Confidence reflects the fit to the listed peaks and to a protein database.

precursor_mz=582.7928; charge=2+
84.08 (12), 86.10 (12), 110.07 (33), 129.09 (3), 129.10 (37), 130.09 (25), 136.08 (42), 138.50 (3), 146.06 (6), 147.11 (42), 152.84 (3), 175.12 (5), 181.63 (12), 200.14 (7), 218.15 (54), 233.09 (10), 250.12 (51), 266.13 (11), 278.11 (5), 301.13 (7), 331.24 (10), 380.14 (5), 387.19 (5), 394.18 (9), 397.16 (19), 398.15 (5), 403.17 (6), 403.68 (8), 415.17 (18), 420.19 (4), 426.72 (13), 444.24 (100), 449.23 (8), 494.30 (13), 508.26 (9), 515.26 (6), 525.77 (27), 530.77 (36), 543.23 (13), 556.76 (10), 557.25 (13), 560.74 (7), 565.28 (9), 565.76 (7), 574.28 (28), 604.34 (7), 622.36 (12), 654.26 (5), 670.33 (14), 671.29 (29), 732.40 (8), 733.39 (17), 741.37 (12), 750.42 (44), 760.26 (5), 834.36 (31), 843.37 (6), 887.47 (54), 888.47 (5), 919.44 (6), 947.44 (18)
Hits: {"NYHQQYLAK": 0.99}
Mods: none; Formula: C53H77N15O15; Monoisotopic mass: 1163.5724 Da; Precursor mass error: -1.1 ppm; Matched intensity: 78%; Bonds covered: 8 of 8; Observed mass: 1163.571 Da; Order taken from the database: none
What each peak is: 147.11 is y1+ | 218.15 is y2+ | 331.24 is y3+ | 494.30 is y4+ | 622.36 is y5+ | 750.42 is y6+ | 887.47 is y7+ | 444.24 is y7++ | 525.77 is y8++ | 415.17 is b3+ | 543.23 is b4+ | 671.29 is b5+ | 834.36 is b6+ | 947.44 is b7+ | 129.10 is y1-H2O+ | 130.09 is y1-NH3+ | 200.14 is y2-H2O+ | 733.39 is y6-NH3+ | 397.16 is b3-H2O+ | 398.15 is b3-NH3+ | 654.26 is b5-NH3+ | 250.12 is a2+ | 919.44 is a7+ | 574.28 is prec-NH3++ | 266.13 is int HQ | 301.13 is int YH | 394.18 is int HQQ | 420.19 is int QQY | 557.25 is int YHQQ | 84.08 is immonium K-NH3 | 86.10 is immonium L/I | 110.07 is immonium H | 136.08 is immonium Y

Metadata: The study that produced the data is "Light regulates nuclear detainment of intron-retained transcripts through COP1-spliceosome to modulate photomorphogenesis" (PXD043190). Taxonomy: Arabidopsis thaliana. Sample conditions: genotype: DCS1 overexpression (YFP tag); treatment: immunoprecipitation bait DCS1 (YFP tag). The protein sample was treated with trypsin for digestion. The peptide ions were fragmented by HCD; the mass spectrometer was Orbitrap Fusion.